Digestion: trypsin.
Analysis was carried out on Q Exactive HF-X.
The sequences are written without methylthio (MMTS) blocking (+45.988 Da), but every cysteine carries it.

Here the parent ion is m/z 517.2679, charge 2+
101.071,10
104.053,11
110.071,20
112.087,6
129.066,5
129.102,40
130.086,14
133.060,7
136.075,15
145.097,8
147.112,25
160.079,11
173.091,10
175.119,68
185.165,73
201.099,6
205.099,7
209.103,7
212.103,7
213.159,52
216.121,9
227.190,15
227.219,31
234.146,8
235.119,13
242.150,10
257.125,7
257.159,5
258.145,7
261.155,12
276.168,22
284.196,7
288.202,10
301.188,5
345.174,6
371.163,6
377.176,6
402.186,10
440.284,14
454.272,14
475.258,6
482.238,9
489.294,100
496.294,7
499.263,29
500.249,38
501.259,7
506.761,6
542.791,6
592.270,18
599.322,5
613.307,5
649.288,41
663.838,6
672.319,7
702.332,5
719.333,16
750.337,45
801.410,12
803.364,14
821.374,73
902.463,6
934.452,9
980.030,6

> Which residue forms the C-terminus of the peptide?
R, arginine.

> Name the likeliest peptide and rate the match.
VLATGGGTSDR
Assignment confidence: firm

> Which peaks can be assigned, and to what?
112.087 -> imm R-NH3; 175.119 -> y1; 185.165 -> a2; 213.159 -> b2; 284.196 -> b3; 377.176 -> y3; 402.186 -> y9-H2O++; 592.270 -> y6; 649.288 -> y7; 750.337 -> y8; 803.364 -> y9-H2O; 821.374 -> y9; 934.452 -> y10